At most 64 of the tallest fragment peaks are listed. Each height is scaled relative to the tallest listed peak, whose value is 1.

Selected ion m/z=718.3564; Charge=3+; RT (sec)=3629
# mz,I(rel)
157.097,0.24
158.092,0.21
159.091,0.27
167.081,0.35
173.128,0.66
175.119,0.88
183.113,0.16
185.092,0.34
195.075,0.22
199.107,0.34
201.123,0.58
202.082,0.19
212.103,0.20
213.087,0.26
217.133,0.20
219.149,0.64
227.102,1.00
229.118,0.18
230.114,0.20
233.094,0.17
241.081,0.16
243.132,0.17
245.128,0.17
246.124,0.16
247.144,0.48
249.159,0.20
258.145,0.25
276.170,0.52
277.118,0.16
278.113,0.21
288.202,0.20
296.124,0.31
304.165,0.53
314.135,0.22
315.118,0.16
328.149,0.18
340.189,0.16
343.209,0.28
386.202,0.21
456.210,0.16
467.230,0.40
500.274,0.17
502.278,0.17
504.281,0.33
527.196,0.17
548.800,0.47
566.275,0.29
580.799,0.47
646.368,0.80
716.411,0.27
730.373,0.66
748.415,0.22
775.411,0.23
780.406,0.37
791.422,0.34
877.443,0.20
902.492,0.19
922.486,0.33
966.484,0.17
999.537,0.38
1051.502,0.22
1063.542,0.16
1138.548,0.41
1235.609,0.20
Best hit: (cam)-VFYLGGNPEIEFPETQQK 40%
Neutral mass: 2152.047 Da
Labelled peaks: 730.37 = y6, 304.17 = b2, 276.17 = a2, 467.23 = b3, 504.28 = y4, 258.15 = y2-17, 157.10 = b1, 386.20 = y3-17, 877.44 = y7

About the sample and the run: The enzyme used for digestion was trypsin. These are HCD spectra.